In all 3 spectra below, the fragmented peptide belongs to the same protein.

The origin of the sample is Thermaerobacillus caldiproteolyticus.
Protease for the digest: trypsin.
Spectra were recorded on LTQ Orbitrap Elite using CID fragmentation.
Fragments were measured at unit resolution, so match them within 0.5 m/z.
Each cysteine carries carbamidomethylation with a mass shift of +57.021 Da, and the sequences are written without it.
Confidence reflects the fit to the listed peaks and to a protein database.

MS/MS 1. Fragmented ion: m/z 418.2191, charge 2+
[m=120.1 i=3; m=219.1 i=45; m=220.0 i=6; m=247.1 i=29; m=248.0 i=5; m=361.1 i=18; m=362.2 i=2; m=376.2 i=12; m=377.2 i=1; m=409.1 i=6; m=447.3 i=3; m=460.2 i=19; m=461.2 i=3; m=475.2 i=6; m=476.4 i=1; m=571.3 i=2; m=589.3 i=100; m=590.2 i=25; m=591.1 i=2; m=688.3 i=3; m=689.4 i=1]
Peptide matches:
1) FVEVGER (0.99)
Interpreted peaks:
a2	219.1
b2	247.1
y3	361.1
y3 M+1	362.2
b3	376.2
b3 M+1	377.2
a4	447.3
y4	460.2
y4 M+1	461.2
b4	475.2
b4 M+1	476.4
y5-H2O	571.3
y5	589.3
y5 M+1	590.2
y6	688.3
y6 M+1	689.4

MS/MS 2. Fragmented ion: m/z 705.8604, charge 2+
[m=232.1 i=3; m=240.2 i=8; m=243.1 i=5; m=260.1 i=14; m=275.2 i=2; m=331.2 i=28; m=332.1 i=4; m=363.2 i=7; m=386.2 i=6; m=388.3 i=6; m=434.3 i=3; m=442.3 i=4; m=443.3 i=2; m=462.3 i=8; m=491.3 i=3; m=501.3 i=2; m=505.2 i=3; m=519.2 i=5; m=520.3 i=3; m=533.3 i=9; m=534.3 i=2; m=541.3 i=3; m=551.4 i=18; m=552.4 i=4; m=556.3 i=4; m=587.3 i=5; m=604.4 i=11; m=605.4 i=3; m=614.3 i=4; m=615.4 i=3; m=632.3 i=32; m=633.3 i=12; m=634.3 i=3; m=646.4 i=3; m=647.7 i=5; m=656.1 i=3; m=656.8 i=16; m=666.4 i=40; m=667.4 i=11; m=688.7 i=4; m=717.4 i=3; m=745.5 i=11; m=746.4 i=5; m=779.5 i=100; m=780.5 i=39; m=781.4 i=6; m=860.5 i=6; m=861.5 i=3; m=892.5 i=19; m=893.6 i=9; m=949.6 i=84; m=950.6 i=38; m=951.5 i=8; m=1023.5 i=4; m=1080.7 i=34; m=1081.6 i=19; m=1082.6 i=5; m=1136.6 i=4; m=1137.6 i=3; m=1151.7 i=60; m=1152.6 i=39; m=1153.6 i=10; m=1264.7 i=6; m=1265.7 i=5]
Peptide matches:
1) VCAMGIIDYLQK (0.99)
Interpreted peaks:
a2	232.1
b2	260.1
y2	275.2
b3	331.2
y3	388.3
a4	434.3
b4	462.3
a5	491.3
b5-H2O	501.3
b5	519.2
y4-H2O	533.3
y4	551.4
y4 M+1	552.4
a6	604.4
b6-H2O	614.3
b6	632.3
b6 M+1	633.3
y11++	656.8
y5	666.4
y5 M+1	667.4
a7	717.4
b7	745.5
b7 M+1	746.4
y6	779.5
y6 M+1	780.5
b8	860.5
b8 M+1	861.5
y7	892.5
y7 M+1	893.6
y8	949.6
y8 M+1	950.6
b9	1023.5
y9	1080.7
y9 M+1	1081.6
b10	1136.6
b10 M+1	1137.6
y10	1151.7
y10 M+1	1152.6
b11	1264.7
b11 M+1	1265.7

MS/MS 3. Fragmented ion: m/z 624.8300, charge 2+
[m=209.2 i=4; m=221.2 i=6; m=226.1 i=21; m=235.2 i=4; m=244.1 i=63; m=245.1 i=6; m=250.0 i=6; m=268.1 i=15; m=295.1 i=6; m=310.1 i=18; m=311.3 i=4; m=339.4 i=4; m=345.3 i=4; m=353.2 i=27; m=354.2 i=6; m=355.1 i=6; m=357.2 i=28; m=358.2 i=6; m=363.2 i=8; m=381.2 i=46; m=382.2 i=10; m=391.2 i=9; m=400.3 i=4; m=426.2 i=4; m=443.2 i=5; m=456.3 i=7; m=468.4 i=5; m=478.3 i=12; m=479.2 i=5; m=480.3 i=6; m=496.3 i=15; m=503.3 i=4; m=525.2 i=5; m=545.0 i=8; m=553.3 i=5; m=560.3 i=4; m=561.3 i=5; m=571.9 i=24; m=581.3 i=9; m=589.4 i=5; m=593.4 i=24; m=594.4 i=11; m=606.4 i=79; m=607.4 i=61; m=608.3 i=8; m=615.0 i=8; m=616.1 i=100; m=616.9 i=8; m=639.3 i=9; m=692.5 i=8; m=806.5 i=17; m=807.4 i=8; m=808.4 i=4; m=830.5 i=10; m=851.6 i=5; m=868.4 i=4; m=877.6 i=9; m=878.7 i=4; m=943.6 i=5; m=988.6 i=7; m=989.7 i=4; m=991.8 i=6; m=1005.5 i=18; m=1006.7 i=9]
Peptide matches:
1) CPNANVIVHPK (0.99)
Interpreted peaks:
y2-H2O	226.1
y2	244.1
b3-NH3	355.1
y3-H2O	363.2
y3	381.2
y3 M+1	382.2
b4-NH3	426.2
b4	443.2
y4	480.3
y9++	496.3
y5	593.4
y5 M+1	594.4
precursor-H2O++	616.1
b6-NH3	639.3
y6	692.5
y7	806.5
y7 M+1	807.4
b8	868.4
y8	877.6
y8 M+1	878.7
b9	1005.5
b9 M+1	1006.7

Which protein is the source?
Glyoxylase-like metal-dependent hydrolase (Beta-lactamase superfamily II) (HNR31_002097, A0A7V9Z7D7).

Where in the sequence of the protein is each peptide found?
CPNANVIVHPK (86-96), FVEVGER (249-255), VCAMGIIDYLQK (305-316).

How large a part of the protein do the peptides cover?
Residue count: 30 covered of 317 total (9%).